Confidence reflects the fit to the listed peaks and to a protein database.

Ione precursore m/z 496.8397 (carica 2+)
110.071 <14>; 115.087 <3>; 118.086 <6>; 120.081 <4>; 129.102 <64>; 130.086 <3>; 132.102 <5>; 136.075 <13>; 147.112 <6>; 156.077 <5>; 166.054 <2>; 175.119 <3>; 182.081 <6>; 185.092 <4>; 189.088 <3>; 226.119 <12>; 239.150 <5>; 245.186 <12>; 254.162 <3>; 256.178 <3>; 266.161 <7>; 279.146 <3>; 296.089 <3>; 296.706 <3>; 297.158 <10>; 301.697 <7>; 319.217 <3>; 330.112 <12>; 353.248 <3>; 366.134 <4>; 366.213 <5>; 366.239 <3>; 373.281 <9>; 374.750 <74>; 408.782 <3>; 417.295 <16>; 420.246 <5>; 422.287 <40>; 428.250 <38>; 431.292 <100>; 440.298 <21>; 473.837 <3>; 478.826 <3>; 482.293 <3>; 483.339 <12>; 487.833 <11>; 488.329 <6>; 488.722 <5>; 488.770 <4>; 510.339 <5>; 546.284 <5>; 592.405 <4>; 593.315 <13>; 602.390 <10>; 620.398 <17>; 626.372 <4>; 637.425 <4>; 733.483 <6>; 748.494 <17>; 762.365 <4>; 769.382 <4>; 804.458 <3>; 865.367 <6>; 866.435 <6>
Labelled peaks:
y1 132.102
y2 245.186
y3 373.281
y4 510.339
b2 256.178
b4 483.339
b5 620.398
b6 748.494
b6(2+) 374.750
b7(2+) 431.292
b2-17 239.150
b5-18 602.390
b5-18(2+) 301.697
b6-17(2+) 366.239
b7-18(2+) 422.287
a5 592.405
p-18(2+) 487.833
p-17(2+) 488.329
internal KH 266.161
imm H 110.071
Proposed sequence: VRVKHKLL
Est. probability: 99%
PTMs: none; Elemental formula: C46H85N15O9; Calculated monoisotopic mass: 991.6655 Da; Mass error: -0.6 ppm; Intensity explained: 52%; Cleavages seen: 5 of 7; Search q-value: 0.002; From protein: Succinate--CoA ligase [ADP/GDP-forming] subunit alpha, mitochondrial (SUCLG1, P53597); Location: 153-160; Protein's organism: Homo sapiens; Precursor neutral mass: 991.665 Da; Order taken from the database: V1-R2, V3-K4

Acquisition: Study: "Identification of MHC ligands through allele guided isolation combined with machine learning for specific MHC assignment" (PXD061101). Source species: Homo sapiens. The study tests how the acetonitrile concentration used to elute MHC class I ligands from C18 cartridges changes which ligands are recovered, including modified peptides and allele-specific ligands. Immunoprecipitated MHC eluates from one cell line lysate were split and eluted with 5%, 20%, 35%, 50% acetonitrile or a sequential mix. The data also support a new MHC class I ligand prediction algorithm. Conditions of this sample: strain: LP-1; material: cell line MHC class I immunopeptides; extract: 20% acetonitrile C18 elution. No protease step here; the peptides were measured undigested. MS2 spectra: HCD, acquired on Q Exactive.